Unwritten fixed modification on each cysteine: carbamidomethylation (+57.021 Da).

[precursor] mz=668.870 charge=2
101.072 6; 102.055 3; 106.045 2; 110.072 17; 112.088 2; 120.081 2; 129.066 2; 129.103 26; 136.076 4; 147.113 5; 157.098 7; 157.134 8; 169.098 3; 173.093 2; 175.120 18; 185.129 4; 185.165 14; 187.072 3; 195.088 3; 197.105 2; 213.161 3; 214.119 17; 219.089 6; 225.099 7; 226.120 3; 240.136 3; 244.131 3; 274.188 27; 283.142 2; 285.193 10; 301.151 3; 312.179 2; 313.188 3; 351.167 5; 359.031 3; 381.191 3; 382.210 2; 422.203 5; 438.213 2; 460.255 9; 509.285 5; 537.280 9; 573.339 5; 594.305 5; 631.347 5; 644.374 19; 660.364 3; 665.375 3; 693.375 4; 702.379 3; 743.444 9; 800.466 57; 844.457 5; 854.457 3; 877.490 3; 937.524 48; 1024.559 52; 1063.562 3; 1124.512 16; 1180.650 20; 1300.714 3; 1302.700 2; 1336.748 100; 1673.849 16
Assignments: 175.120 -> y1, 274.188 -> y2, 460.255 -> y4, 573.339 -> y5, 644.374 -> y6, 743.444 -> y7, 800.466 -> y8, 937.524 -> y9, 1024.559 -> y10, 1180.650 -> y12, 157.098 -> b2, 214.119 -> b3, 313.188 -> b4, 537.280 -> b6, 594.305 -> b7, 693.375 -> b8, 877.490 -> b10, 1063.562 -> b12, 382.210 -> b5-H2O, 129.103 -> a2, 285.193 -> a4, 509.285 -> a6, 665.375 -> a8, 660.364 -> p-NH3²⁺, 157.134 -> AI-CO internal, 185.129 -> AI internal, 187.072 -> GE internal, 195.088 -> HG internal, 197.105 -> SH-CO internal, 225.099 -> SH internal, 226.120 -> GVS-H2O internal, 244.131 -> GVS internal, 381.191 -> GVSH internal, 102.055 -> immonium E, 110.072 -> immonium H, 112.088 -> immonium R-NH3
Potential peptides:
  GVGVSHGVAIGEVR | very strong, 99%
Formula: C57H97N19O18; Share of listed intensity explained: 65%; Backbone bonds with an ion: 11 of 13; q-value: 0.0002; From protein: Phosphoenolpyruvate-protein phosphotransferase (ptsI, A0ABY3ZB37); Residues the ladder does not order: G1-V2, G11-E12

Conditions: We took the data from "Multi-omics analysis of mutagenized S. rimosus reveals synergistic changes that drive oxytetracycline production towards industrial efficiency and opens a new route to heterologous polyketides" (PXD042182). Sample organism: Streptomyces rimosus subsp. rimosus. Recorded for this sample: material: cells. The peptides result from digestion with trypsin. Measured on Q Exactive HF. Fragment m/z values are singly charged equivalents where a charge could be assigned, and as recorded otherwise.